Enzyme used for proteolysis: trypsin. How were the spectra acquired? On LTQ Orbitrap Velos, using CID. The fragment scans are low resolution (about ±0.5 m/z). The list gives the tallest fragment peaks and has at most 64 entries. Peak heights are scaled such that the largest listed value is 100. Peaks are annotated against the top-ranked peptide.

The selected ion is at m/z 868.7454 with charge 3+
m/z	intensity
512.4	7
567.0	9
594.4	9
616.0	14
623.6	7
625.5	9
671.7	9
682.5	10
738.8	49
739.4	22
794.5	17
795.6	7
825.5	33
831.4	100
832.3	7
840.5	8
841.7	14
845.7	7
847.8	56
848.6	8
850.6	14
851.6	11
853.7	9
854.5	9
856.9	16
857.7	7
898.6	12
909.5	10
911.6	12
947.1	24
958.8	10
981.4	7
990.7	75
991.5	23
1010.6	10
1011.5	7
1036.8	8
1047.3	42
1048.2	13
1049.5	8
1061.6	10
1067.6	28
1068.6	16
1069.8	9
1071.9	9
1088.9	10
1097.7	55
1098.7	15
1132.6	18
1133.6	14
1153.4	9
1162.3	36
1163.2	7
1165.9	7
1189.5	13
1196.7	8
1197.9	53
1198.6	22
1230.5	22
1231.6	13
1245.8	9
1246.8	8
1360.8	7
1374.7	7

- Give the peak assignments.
  y22^3	831.4
y17^2	990.7
y19^2	1097.7
y21^2	1197.9
y18^2	1047.3
y20^2	1162.3
y9	1067.6
y16^2	947.1
y10	1230.5
b11	1132.6
y6	794.5
y9 iso1	1068.6
b11 iso1	1133.6
y10^2	616.0
y10 iso1	1231.6
y15^2	911.6
b9	898.6
y7	909.5
y8	1010.6
b10	1061.6
b6	625.5
b12	1245.8
y4	594.4
b11^2	567.0
b12 iso1	1246.8
y9-18	1049.5
b13	1374.7
b12^2	623.6
y8 iso1	1011.5
b5	512.4
y6 iso1	795.6

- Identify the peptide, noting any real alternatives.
  1) LPAETISADYALEYGTDSLYM(+15.99)HK (prob. 0.99)

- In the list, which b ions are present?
  b5, b6, b9, b10, b11, b12 and b13.

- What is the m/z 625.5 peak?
  m/z 625.5 is due to b6, that is, the first 6 residues (LPAETI), charge 1+.